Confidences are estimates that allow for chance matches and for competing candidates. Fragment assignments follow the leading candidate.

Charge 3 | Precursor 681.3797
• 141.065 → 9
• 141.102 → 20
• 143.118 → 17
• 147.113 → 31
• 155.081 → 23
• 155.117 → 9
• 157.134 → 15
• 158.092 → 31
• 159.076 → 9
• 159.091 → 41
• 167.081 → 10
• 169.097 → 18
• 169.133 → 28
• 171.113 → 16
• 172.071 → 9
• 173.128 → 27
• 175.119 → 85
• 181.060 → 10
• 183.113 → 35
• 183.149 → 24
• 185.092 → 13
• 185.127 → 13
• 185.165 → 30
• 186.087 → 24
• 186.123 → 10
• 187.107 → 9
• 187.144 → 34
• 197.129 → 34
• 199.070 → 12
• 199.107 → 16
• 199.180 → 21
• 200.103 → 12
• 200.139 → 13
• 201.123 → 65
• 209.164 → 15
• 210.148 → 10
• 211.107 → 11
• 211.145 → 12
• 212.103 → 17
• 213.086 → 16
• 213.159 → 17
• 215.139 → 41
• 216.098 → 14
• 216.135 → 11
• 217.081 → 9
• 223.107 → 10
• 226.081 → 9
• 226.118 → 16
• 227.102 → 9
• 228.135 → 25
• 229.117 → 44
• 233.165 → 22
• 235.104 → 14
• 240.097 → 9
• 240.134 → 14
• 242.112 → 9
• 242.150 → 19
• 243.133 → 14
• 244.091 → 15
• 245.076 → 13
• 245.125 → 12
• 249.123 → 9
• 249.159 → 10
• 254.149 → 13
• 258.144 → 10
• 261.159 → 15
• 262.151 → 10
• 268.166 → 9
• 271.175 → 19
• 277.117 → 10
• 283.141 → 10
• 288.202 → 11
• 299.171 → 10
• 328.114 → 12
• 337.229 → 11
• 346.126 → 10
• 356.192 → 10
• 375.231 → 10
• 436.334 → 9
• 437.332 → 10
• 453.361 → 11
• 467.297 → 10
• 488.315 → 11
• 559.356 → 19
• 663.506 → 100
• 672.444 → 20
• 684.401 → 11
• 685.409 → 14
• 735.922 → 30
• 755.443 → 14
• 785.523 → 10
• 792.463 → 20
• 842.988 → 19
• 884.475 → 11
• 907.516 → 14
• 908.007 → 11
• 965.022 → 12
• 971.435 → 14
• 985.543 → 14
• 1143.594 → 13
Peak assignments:
y1-NH3: 158.092
y1: 175.119
a2: 201.123
b2-H2O: 211.107
b2: 229.117
y2-NH3: 245.125
y2: 262.151
y5-H2O++: 271.175
int. DET-H2O: 328.114
int. DET: 346.126
y3: 375.231
y4: 488.315
y5: 559.356
y6: 672.444
y13++: 735.922
y7: 785.523
y14++: 792.463
y15++: 842.988
y16++: 907.516
y17++: 965.022
Top candidate: LDETLTANRNEILALLSR (almost certain)
Elemental formula: C87H152N26O30
Theoretical neutral mass: 2041.1168 Da
Error: +0.2 ppm
Bonds covered: 12 of 17
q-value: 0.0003
Stretches of unproven order: T6-E11

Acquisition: Digestion protease: trypsin. Fragmented using HCD.